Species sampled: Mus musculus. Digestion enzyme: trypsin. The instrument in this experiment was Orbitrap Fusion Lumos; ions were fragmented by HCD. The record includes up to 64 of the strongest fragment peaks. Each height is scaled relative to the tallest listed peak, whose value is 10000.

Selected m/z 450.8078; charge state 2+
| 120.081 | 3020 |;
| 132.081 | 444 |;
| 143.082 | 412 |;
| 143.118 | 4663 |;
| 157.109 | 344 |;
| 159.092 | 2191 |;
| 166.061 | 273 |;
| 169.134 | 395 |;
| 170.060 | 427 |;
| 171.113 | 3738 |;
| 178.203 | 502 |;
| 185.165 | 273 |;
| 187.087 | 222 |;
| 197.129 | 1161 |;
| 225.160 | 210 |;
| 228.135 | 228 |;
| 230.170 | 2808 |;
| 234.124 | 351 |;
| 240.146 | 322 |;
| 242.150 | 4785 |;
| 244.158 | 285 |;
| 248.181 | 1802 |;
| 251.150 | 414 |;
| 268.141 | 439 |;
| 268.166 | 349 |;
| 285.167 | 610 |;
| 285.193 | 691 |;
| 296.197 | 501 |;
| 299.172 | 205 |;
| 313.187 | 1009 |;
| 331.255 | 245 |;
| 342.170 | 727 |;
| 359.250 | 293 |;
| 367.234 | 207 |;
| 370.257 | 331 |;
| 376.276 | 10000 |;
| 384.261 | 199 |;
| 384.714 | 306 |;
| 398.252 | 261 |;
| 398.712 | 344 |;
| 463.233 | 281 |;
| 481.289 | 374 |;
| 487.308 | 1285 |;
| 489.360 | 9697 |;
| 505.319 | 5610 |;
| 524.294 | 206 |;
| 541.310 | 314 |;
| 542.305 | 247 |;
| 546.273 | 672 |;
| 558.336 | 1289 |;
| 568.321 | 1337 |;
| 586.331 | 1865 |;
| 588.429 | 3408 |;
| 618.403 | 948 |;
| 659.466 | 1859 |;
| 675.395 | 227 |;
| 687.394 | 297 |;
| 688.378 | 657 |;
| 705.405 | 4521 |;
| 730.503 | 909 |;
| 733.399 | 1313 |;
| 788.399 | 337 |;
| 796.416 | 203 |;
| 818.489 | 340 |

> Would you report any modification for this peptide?
Yes. What should be reported: a TMT 6/10/11-plex tag on K7.

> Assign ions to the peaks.
376.276,y(1)
489.360,y(2)
588.429,y(3)
659.466,y(4)
730.503,y(5)
171.113,b(2)
242.150,b(3)
313.187,b(4)
359.250,y(1)-NH3
143.118,a(2)
285.193,a(4)
143.082,internal-AA
230.170,tag ion

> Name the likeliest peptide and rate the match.
GLAAVLK[+229.1629], probability 95%